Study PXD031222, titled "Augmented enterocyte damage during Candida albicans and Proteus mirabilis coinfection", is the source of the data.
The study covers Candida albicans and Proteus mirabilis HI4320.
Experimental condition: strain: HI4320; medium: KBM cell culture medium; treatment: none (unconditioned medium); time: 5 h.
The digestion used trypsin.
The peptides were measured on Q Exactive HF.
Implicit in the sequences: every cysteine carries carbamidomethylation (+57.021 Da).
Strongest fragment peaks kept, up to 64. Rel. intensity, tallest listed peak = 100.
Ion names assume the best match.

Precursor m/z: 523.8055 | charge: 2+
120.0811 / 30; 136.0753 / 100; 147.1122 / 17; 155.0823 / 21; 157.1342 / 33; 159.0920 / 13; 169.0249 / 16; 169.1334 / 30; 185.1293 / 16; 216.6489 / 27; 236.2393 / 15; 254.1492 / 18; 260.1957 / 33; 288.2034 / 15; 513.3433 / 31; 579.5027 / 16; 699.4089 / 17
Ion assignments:
* 147.1122 = y1 +K
* 260.1957 = y2 +L
* 513.3433 = y5 +GPV
* 699.4089 = y6 +W
* 185.1293 = b2 +LA
* 157.1342 = a2
* 155.0823 = internal GP
* 254.1492 = internal GPV
* 136.0753 = Y immonium
* 159.0920 = W immonium
Best hit: LAYWGPVLK
Match confidence: confident
Modifications: none
Chemical formula: C53H79N11O11
Theoretical neutral mass: 1045.5961 Da
Explained intensity: 67%
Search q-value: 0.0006
From protein: Metallo-beta-lactamase superfamily protein (PMI0344, B4EUS6)
Taxon: Proteus mirabilis
Observed mass: 1045.596 Da
Order not fixed by the main ion series: L1-A2, G5-V7